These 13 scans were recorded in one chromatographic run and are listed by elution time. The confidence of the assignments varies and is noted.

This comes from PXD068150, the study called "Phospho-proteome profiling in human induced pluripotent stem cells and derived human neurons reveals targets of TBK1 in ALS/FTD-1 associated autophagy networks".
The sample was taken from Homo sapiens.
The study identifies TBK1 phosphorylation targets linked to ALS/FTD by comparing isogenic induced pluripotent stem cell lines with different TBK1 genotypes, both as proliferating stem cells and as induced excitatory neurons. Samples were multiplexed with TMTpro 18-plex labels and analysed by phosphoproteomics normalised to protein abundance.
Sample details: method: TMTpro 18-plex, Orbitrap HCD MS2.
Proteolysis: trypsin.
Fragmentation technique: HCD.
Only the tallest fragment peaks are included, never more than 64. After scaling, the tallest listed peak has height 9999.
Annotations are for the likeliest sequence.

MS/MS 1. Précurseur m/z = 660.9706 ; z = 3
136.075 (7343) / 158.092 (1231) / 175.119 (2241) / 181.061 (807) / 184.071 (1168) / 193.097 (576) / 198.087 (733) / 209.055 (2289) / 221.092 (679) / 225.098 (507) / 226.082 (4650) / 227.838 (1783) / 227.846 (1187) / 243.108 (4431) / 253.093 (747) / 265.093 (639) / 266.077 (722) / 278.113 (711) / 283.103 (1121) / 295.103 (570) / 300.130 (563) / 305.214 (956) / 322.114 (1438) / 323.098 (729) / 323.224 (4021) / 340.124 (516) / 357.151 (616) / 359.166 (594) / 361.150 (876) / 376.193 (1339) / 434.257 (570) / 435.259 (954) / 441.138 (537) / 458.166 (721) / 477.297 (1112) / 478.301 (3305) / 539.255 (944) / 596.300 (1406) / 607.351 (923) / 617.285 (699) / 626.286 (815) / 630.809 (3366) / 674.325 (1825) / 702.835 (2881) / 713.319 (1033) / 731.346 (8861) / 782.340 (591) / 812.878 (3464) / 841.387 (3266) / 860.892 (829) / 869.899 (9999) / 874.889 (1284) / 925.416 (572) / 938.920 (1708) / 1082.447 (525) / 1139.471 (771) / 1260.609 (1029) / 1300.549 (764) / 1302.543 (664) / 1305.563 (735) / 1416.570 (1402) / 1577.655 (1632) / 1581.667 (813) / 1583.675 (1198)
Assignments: imm Y (136.075) | y1-17 (158.092) | y1 (175.119) | intact tag (305.214) | y4-17 (359.166) | y4 (376.193) | y5 (539.255) | y6 (626.286) | y7 (713.319) | y8 (782.340) | y12-18 (1082.447) | y13-18 (1139.471) | y16-18 (1416.570)
Sequence: [TMTpro]-NQGGYGGSSSS[Dehydrated]SSYGSGR
Confidence: 20%
Next best: [TMTpro]-NQGGYGGSSS[Dehydrated]SSSYGSGR - 5%; [TMTpro]-NQGGYGGS[Dehydrated]SSSSSYGSGR - 5%; [TMTpro]-NQGGYGGSS[Dehydrated]SSSSYGSGR - 5%
Localization is not certain.
Neutral mass: 1979.890 Da

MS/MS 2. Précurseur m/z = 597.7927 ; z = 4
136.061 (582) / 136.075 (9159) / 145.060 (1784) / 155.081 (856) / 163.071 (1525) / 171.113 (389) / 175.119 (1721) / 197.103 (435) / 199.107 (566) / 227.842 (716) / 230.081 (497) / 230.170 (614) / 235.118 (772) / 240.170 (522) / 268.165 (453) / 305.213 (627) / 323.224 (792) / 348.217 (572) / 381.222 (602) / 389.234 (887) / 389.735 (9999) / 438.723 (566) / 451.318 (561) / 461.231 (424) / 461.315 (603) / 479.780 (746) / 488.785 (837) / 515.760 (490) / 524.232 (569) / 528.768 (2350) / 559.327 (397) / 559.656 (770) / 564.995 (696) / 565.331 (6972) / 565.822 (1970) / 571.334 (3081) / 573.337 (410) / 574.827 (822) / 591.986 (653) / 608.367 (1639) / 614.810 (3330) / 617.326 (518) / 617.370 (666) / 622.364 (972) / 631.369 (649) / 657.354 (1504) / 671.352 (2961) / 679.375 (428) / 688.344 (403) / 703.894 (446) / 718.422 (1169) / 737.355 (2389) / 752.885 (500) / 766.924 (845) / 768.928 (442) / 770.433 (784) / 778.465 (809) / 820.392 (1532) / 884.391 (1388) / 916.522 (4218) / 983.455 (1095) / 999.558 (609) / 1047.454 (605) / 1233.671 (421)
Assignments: imm Y (136.075) | y2-18 (145.060) | internal-PG (155.081) | y2 (163.071) | internal-GI (171.113) | internal-PT (199.107) | internal-PH (235.118) | internal-PGI (268.165) | intact tag (305.213) | b3^2+ (348.217) | b4-98^2+ (389.735) | b4^2+ (438.723) | b1 (461.315) | b6-98^2+ (488.785) | y5 (524.232) | b6-18^2+ (528.768) | b8-98^2+ (565.822) | b8^2+ (614.810) | b9-98^2+ (622.364) | b9^2+ (671.352) | b15^3+ (688.344) | b10-98^2+ (703.894) | y7 (737.355) | b10^2+ (752.885) | b4-98 (778.465) | y8-64 (820.392) | y8 (884.391) | y9-64 (983.455) | y9 (1047.454)
Sequence: [TMTpro]-RPHT[Phospho]PTPGIYM[Oxidation]GRPTYGS
Confidence: 99%
Next best: none
Modifications: a TMTpro tag on the N-terminus, phosphorylation on T4 and oxidation on M11
Elemental formula: C96[13C]7H160N27[15N]2O32PS
Mass error: -0.0 ppm
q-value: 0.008
Neutral mass: 2387.142 Da

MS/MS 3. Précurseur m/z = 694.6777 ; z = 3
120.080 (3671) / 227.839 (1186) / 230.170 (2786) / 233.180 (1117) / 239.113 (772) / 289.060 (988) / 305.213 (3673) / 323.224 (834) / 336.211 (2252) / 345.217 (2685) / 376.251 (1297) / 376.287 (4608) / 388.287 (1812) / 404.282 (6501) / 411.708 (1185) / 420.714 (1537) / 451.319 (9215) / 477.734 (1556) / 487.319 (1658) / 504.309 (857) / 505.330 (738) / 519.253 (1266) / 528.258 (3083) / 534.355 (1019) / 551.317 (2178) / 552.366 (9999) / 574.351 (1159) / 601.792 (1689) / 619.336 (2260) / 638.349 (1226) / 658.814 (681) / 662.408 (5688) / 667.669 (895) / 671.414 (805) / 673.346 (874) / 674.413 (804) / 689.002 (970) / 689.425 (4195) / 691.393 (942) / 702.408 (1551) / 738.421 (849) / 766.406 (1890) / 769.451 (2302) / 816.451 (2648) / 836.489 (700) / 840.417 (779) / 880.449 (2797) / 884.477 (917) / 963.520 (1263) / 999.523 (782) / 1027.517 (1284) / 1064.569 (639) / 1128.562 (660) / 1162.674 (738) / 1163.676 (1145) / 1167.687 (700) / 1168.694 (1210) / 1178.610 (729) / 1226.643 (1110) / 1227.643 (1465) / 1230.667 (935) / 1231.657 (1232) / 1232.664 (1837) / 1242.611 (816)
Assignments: imm F (120.080) | internal-HT (239.113) | internal-C[Trioxidation]H (289.060) | intact tag (305.213) | y3-18^2+ (336.211) | y3^2+ (345.217) | a1 (376.287) | b1 (404.282) | y4-18^2+ (411.708) | y4^2+ (420.714) | y1 (451.319) | y5^2+ (477.734) | b2-64 (487.319) | y6-18^2+ (519.253) | y6^2+ (528.258) | y2-18 (534.355) | b2 (551.317) | y2 (552.366) | b3-64 (574.351) | y7^2+ (601.792) | b3 (638.349) | y8^2+ (658.814) | y3-18 (671.414) | prec-64^3+ (673.346) | prec-17^3+ (689.002) | y3 (689.425) | b4-64 (702.408) | b4 (766.406) | b5-64 (816.451) | y4 (840.417) | b5 (880.449) | b6-64 (963.520) | a6 (999.523) | b6 (1027.517) | b7-64 (1064.569) | b7 (1128.562) | b8-64 (1178.610) | b8 (1242.611)
Sequence: [TMTpro]-VM[Oxidation]SQNFTNC[Trioxidation]HTK[TMTpro]
Confidence: 90%
Next best: none
Modifications: a TMTpro tag on the N-terminus, oxidation on M2, trioxidation on C9 and a TMTpro tag on K12
Elemental formula: C74[13C]14H142N20[15N]4O29S2
Mass error: -2.6 ppm
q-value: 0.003
Neutral mass: 2081.011 Da

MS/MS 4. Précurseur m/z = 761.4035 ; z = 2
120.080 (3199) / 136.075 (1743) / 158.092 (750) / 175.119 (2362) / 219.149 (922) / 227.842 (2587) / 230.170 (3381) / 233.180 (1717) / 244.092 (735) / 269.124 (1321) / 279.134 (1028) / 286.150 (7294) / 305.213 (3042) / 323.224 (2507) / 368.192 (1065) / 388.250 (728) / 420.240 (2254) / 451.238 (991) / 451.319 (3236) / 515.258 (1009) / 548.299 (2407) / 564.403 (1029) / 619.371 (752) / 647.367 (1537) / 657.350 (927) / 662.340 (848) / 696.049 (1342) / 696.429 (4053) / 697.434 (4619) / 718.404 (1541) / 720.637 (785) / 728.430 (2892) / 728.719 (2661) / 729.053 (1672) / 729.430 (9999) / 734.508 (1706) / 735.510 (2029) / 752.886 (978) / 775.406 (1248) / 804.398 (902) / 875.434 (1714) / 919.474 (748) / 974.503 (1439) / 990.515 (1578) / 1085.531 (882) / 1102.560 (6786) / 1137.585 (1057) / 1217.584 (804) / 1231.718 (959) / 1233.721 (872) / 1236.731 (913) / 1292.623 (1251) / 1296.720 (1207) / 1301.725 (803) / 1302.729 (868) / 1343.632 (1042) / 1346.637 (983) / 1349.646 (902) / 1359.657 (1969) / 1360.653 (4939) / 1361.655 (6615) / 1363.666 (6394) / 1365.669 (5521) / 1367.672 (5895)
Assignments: imm F (120.080) | y1-17 (158.092) | y1 (175.119) | y2-17 (269.124) | y2 (286.150) | intact tag (305.213) | y3-17 (368.192) | b1 (420.240) | y4-17 (515.258) | b2 (548.299) | a3 (619.371) | b3 (647.367) | b4 (718.404) | prec-17^2+ (752.886) | y7 (804.398) | y8 (875.434) | b6 (919.474) | y9 (974.503) | b7 (990.515) | y10-17 (1085.531) | y10 (1102.560) | b8 (1137.585)
Sequence: [TMTpro]-DQVANSAFVE[Dehydrated]R
Confidence: 90%
Next best: none
Modifications: a TMTpro tag on the N-terminus and dehydration on E10
Elemental formula: C60[13C]7H105N17[15N]2O21
Mass error: +1.1 ppm
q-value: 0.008
Neutral mass: 1520.792 Da

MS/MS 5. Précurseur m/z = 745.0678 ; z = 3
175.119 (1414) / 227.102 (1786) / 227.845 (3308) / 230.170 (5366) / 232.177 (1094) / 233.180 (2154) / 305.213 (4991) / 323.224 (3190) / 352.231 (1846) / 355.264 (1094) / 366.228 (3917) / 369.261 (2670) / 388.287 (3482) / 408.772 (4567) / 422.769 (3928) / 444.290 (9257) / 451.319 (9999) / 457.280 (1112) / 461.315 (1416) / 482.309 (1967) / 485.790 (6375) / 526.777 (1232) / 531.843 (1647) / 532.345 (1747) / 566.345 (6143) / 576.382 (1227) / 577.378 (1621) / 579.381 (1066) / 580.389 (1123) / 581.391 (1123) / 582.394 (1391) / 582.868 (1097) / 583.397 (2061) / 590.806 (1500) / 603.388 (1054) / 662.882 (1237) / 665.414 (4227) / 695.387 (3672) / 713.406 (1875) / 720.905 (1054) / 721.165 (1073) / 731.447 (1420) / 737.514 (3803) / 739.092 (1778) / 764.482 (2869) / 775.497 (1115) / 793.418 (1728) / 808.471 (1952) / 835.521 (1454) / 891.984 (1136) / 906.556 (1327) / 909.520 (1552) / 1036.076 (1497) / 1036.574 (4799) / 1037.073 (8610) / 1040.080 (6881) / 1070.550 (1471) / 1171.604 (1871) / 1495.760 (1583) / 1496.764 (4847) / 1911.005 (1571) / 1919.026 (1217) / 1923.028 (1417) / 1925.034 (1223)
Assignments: intact tag (305.213) | b4^2+ (366.228) | b5^2+ (422.769) | y1 (451.319) | b1 (461.315) | b7^2+ (526.777) | y2 (566.345) | b9^2+ (590.806) | b3 (603.388) | y3 (665.414) | b4 (731.447) | y4 (764.482) | y5 (835.521) | y6 (906.556) | y7-17 (1036.574)
Sequence: [TMTpro]-RAAQLC[Trioxidation]GAGM[Oxidation]AAVVDK[TMTpro]
Confidence: 90%
Next best: none
Modifications: a TMTpro tag on the N-terminus, trioxidation on C6, oxidation on M10 and a TMTpro tag on K16
Elemental formula: C80[13C]14H163N23[15N]4O30S2
Mass error: -1.6 ppm
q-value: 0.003
Neutral mass: 2232.182 Da

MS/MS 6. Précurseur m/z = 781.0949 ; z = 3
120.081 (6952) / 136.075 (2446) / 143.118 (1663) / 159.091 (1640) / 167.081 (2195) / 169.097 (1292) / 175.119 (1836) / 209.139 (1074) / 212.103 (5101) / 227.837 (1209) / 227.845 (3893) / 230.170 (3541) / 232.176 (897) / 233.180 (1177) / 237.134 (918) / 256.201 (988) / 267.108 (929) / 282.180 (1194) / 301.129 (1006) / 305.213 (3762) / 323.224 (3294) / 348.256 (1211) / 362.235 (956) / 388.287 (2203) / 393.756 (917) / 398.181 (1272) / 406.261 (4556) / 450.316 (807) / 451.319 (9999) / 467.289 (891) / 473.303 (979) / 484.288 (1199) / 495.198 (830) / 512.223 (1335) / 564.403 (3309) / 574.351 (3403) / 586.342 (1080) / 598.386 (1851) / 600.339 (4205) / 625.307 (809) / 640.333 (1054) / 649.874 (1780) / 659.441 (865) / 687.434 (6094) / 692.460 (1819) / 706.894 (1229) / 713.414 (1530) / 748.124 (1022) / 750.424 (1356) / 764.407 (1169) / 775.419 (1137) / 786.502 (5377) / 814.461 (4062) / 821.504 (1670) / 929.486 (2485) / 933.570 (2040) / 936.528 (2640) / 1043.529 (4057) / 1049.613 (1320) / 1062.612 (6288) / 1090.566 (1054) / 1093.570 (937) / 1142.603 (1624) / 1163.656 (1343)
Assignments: imm F (120.081) | internal-PA (169.097) | internal-HV-28 (209.139) | internal-HV (237.134) | internal-EH (267.108) | internal-PAL (282.180) | intact tag (305.213) | b1 (406.261) | y1 (451.319) | b3 (574.351) | y2 (598.386) | b8^2+ (600.339) | y8^2+ (640.333) | b9^2+ (649.874) | a4 (659.441) | b4 (687.434) | b10^2+ (706.894) | y3 (713.414) | b11^2+ (764.407) | prec-17^3+ (775.419) | b5 (786.502) | y4 (814.461) | y5 (929.486) | b6 (933.570) | y6 (1043.529) | b7 (1062.612) | y7 (1142.603)
Sequence: [TMTpro]-TPALVFEHVNN[Deamidated]TDFK[TMTpro]
Confidence: 99%
Next best: none
Modifications: a TMTpro tag on the N-terminus, deamidation on N11 and a TMTpro tag on K15
Elemental formula: C95[13C]14H167N21[15N]4O31
Mass error: +0.8 ppm
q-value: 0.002
Neutral mass: 2340.263 Da

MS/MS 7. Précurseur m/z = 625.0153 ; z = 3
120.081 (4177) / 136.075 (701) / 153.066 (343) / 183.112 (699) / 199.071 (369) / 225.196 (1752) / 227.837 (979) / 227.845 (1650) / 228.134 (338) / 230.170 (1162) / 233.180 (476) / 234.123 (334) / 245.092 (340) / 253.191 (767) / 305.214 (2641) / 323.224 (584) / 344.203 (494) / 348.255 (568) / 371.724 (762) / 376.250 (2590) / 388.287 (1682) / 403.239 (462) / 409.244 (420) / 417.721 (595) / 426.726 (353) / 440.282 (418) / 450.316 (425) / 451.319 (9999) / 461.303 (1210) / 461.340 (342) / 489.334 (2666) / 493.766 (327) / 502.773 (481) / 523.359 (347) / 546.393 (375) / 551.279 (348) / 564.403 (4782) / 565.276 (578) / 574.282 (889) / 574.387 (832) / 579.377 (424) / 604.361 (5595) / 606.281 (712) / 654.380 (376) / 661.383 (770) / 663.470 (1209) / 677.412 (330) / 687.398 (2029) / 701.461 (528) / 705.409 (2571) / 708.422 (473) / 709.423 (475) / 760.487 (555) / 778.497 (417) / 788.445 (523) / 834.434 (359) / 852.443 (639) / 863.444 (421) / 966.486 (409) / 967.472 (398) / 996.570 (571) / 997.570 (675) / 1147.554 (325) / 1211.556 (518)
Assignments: no assignments
Sequence: no confident match
Neutral mass: 1872.024 Da

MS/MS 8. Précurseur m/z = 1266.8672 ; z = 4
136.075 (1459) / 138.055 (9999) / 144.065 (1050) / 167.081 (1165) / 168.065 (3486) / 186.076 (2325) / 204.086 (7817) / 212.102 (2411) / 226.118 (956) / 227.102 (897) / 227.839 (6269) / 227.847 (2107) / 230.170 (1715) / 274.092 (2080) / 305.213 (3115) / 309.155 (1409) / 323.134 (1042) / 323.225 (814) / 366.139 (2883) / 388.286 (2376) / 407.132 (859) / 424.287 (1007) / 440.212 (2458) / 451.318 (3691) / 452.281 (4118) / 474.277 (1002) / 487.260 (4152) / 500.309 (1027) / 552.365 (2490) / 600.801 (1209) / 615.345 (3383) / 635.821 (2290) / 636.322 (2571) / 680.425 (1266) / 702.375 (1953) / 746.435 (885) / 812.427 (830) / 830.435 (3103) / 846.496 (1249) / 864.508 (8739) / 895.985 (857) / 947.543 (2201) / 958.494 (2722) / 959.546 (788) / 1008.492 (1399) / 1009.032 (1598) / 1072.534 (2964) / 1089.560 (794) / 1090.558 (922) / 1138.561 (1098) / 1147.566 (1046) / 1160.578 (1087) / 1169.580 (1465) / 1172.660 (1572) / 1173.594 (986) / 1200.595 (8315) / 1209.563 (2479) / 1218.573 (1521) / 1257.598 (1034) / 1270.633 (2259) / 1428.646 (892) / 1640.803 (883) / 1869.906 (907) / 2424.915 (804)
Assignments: imm Y (136.075) | internal-PN (212.102) | internal-QP (226.118) | internal-PE (227.102) | intact tag (305.213) | internal-PQT[Phospho] (407.132) | a1 (424.287) | internal-PNLD (440.212) | y1 (451.318) | b1 (452.281) | y6-98^2+ (474.277) | y2 (552.365) | b2 (615.345) | y8^2+ (635.821) | y8^2+ isotope (636.322) | y3 (680.425) | b3 (702.375) | internal-PESK[TMTpro] (746.435) | b4-18 (812.427) | b4 (830.435) | y5-18 (846.496) | y5 (864.508) | y6-98 (947.543) | b5 (958.494) | y12-98^2+ (959.546) | b6 (1072.534) | y8-98 (1172.660) | b7 (1200.595) | y8 (1270.633)
Sequence: [TMTpro]-FYSQQNQPNLDTQSGPESLLNSQS[Phospho]PESK[TMTpro]PQT[Phospho]PSQTK[TMTpro] as its M+1 isotope
Confidence: 55%
Next best: [TMTpro]-FYSQQNQPNLDTQSGPESLLNS[Phospho]QSPESK[TMTpro]PQT[Phospho]PSQTK[TMTpro] as its M+1 isotope - 10%; [TMTpro]-FYSQQNQPNLDTQSGPES[Phospho]LLNSQSPESK[TMTpro]PQT[Phospho]PSQTK[TMTpro] as its M+1 isotope - 10%; [TMTpro]-FYSQQNQPNLDTQS[Phospho]GPESLLNSQSPESK[TMTpro]PQT[Phospho]PSQTK[TMTpro] as its M+1 isotope - 10%
Localization is not certain.
Neutral mass: 5063.440 Da (M+1 peak)

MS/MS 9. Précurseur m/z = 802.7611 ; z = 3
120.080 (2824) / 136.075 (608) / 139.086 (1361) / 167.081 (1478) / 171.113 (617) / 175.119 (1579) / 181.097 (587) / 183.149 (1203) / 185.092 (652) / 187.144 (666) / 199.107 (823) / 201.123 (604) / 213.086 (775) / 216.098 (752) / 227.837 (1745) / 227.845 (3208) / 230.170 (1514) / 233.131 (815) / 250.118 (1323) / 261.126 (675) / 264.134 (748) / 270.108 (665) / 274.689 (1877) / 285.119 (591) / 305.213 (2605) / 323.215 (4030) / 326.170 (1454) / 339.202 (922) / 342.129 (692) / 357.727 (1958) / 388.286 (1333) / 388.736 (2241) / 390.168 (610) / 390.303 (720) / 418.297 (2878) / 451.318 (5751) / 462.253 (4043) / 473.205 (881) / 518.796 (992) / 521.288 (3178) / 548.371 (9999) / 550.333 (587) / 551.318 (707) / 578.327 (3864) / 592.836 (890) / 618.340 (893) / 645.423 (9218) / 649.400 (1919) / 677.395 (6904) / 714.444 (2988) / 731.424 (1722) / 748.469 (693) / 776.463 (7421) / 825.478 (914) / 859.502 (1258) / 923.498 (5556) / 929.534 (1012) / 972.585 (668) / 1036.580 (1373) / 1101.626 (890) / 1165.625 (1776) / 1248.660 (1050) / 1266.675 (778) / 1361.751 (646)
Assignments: internal-LS (201.123) | internal-SQ (216.098) | internal-M[Oxidation]L-28 (233.131) | internal-M[Oxidation]L (261.126) | y2^2+ (274.689) | intact tag (305.213) | y3^2+ (323.215) | y4-98^2+ (357.727) | internal-M[Oxidation]LE (390.168) | a1 (390.303) | b1 (418.297) | y1 (451.318) | y2 (548.371) | a2 (550.333) | b2 (578.327) | y3 (645.423) | a3 (649.400) | b3 (677.395) | y4-98 (714.444) | a4 (748.469) | b4 (776.463) | b5-64 (859.502) | b5 (923.498) | y6-98 (929.534) | b6-64 (972.585) | b6 (1036.580) | b7-64 (1101.626) | b7 (1165.625) | b8-18 (1248.660) | b8 (1266.675) | b9-18 (1361.751)
Sequence: [TMTpro]-IC[Carbamidomethyl]VVM[Oxidation]LETLSQS[Phospho]PPK[TMTpro]
Confidence: 98%
Next best: none
Modifications: a TMTpro tag on the N-terminus, carbamidomethylation on C2, oxidation on M5, phosphorylation on S12 and a TMTpro tag on K15
Elemental formula: C90[13C]14H179N20[15N]4O33PS2
Mass error: +0.8 ppm
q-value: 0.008
Neutral mass: 2405.261 Da

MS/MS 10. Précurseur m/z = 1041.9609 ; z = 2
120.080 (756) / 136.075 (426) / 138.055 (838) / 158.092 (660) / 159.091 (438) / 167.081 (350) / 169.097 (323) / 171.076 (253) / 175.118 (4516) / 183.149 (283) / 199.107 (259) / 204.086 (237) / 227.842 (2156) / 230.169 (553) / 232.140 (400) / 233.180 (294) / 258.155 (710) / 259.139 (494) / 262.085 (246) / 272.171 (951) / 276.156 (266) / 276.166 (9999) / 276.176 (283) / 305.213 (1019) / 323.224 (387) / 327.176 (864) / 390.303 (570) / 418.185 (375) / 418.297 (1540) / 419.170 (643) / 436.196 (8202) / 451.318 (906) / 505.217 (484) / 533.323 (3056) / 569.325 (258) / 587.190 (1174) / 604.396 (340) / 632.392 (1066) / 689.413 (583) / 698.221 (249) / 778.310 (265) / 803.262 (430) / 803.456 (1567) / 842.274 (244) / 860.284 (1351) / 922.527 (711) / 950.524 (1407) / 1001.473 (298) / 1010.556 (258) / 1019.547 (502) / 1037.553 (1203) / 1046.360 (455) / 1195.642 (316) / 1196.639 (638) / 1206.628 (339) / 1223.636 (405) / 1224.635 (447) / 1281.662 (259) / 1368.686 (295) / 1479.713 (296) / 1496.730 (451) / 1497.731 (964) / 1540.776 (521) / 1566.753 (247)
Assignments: imm F (120.080) | y1-17 (158.092) | imm W (159.091) | y1 (175.118) | y2-18 (258.155) | y2-17 (259.139) | internal-C[Carbamidomethyl]T (262.085) | y2 (276.166) | intact tag (305.213) | a1 (390.303) | y3-18 (418.185) | b1 (418.297) | y3-17 (419.170) | y3 (436.196) | b2 (533.323) | y4 (587.190) | a3 (604.396) | b3 (632.392) | b4 (689.413) | y5-18 (698.221) | y6 (803.262) | b5 (803.456) | y7-18 (842.274) | y7 (860.284) | a6 (922.527) | b6 (950.524) | b7-18 (1019.547) | b7 (1037.553) | y8 (1046.360) | a8 (1195.642) | b8 (1223.636) | b8 isotope (1224.635) | b11-17 (1479.713) | b11 (1496.730)
Sequence: [TMTpro]-LDVGNFSWGSEC[Trioxidation]C[Carbamidomethyl]TR
Confidence: 90%
Next best: none
Modifications: a TMTpro tag on the N-terminus, trioxidation on C12 and carbamidomethylation on C13
Elemental formula: C80[13C]7H132N22[15N]2O31S2
Mass error: -1.7 ppm
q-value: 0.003
Neutral mass: 2081.907 Da

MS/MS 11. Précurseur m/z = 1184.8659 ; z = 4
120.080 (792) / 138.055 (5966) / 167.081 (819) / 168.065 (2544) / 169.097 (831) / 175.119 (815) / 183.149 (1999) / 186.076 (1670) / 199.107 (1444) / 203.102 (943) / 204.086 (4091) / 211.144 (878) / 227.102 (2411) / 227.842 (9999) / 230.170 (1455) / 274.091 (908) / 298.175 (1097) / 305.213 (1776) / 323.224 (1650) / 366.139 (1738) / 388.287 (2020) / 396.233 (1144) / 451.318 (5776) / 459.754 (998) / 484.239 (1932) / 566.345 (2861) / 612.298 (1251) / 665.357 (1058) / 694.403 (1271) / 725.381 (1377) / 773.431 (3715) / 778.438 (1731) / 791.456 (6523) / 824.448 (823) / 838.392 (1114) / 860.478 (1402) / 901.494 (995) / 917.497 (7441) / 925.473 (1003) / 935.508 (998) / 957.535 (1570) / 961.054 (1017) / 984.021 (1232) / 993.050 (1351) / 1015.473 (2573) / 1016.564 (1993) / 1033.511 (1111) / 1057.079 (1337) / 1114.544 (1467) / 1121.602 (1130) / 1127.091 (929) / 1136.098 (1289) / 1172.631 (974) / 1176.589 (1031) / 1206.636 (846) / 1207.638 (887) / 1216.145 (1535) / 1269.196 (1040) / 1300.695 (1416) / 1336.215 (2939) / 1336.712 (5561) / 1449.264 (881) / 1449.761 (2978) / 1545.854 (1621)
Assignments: internal-AP (169.097) | internal-PL-28 (183.149) | internal-PE-28 (199.107) | internal-PL (211.144) | internal-PE (227.102) | internal-PLS (298.175) | intact tag (305.213) | y4^2+ (396.233) | y1 (451.318) | internal-PLSGE (484.239) | y2 (566.345) | internal-PLSGEQ (612.298) | b3 (665.357) | y3 (694.403) | b8^2+ (773.431) | b4 (778.438) | y4 (791.456) | y5-98 (860.478) | y6-98 (917.497) | b5 (925.473) | b12^2+ (957.535) | y16-98^2+ (984.021) | b13^2+ (993.050) | y6 (1015.473) | y7-98 (1016.564) | b14^2+ (1057.079) | y7 (1114.544) | b15^2+ (1121.602) | b17-18^2+ (1206.636) | b19^2+ (1300.695) | b20^2+ (1336.215) | b20^2+ isotope (1336.712) | b22^2+ (1449.264) | b22^2+ isotope (1449.761) | b8 (1545.854)
Sequence: [TMTpro]-SSWLM[Oxidation]TSK[TMTpro]PSALAQETSLGAPEPLSGEQLVGS[Phospho]PQDK[TMTpro] as its M+1 isotope
Confidence: 99%
Next best: none
Modifications: a TMTpro tag on the N-terminus, oxidation on M5, a TMTpro tag on K8, phosphorylation on S32 and a TMTpro tag on K36
Elemental formula: C185[13C]21H336N45[15N]6O70PS
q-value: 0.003
Neutral mass: 4735.434 Da (M+1 peak)

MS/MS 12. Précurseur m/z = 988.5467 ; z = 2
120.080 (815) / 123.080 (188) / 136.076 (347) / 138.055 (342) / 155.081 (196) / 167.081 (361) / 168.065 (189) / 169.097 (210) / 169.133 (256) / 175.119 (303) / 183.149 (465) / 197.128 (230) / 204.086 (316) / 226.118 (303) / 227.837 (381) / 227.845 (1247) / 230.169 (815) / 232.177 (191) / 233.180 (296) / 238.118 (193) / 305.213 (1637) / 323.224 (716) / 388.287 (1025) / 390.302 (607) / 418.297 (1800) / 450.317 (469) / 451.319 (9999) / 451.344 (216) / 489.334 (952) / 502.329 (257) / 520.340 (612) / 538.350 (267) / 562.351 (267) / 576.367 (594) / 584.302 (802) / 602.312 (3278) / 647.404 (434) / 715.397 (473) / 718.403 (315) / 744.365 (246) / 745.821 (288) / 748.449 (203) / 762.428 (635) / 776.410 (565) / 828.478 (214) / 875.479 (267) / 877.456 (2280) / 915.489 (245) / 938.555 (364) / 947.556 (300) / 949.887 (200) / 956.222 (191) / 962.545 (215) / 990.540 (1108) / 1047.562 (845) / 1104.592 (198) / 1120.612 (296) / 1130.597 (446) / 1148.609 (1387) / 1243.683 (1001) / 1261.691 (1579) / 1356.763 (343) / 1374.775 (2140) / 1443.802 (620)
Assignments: intact tag (305.213) | a1 (390.302) | b1 (418.297) | y1 (451.319) | b2 (489.334) | b3 (576.367) | y2-18 (584.302) | y2 (602.312) | b4 (647.404) | y3 (715.397) | b5 (762.428) | y4 (828.478) | b6 (877.456) | a7 (962.545) | b7 (990.540) | b8 (1047.562) | a9 (1120.612) | b9-18 (1130.597) | b9 (1148.609) | b10-18 (1243.683) | b10 (1261.691) | b11-18 (1356.763) | b11 (1374.775)
Sequence: [TMTpro]-LASADDIGTLIC[Trioxidation]K[TMTpro]
Confidence: 90%
Next best: none
Modifications: a TMTpro tag on the N-terminus, trioxidation on C12 and a TMTpro tag on K13
Elemental formula: C72[13C]14H148N16[15N]4O29S
Mass error: -0.2 ppm
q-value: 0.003
Neutral mass: 1975.079 Da

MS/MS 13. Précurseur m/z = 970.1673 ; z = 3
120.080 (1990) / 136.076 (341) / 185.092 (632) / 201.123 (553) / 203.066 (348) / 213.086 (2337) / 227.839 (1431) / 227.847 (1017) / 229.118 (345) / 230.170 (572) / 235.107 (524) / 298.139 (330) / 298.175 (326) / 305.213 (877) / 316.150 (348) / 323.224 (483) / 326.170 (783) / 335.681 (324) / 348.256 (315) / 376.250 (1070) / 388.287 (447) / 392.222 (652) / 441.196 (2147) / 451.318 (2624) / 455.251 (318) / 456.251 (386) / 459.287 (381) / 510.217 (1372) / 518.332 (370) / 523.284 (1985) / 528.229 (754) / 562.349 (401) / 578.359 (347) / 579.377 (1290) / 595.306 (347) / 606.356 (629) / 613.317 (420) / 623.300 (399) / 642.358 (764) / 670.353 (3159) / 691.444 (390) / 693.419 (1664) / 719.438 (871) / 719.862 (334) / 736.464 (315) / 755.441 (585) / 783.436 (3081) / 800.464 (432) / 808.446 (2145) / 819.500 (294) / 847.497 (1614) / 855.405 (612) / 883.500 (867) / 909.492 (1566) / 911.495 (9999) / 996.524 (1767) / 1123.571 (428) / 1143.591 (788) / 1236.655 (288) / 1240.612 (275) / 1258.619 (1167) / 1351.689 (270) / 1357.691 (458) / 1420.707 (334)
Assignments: imm F (120.080) | internal-PD-28 (185.092) | internal-SL (201.123) | internal-DS (203.066) | internal-PD (213.086) | internal-DL (229.118) | internal-FS (235.107) | internal-LDS-18 (298.139) | intact tag (305.213) | internal-LDS (316.150) | internal-PDL (326.170) | a1 (348.256) | b1 (376.250) | internal-PDLD (441.196) | y1 (451.318) | y5^2+ (455.251) | b2-64 (459.287) | b2 (523.284) | internal-PDLDS (528.229) | y2-17 (562.349) | y2 (579.377) | b3-64 (606.356) | a3 (642.358) | b3 (670.353) | y3 (693.419) | b4-64 (719.438) | a4 (755.441) | b4 (783.436) | y4 (808.446) | b5-64 (847.497) | a5 (883.500) | y5 (909.492) | b5 (911.495) | y6 (996.524) | b7 (1123.571) | y7 (1143.591) | b8 (1236.655) | y8-18 (1240.612) | y8 (1258.619) | b9 (1351.689) | y9 (1357.691) | b10-18 (1420.707)
Sequence: [TMTpro]-AM[Oxidation]FLQPDLDSLVDFSTN[Deamidated]NQK[TMTpro]
Confidence: 95%
Next best: none
Modifications: a TMTpro tag on the N-terminus, oxidation on M2, deamidation on N17 and a TMTpro tag on K20
Elemental formula: C116[13C]14H204N26[15N]4O42S
Mass error: -0.7 ppm
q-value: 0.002
Neutral mass: 2907.480 Da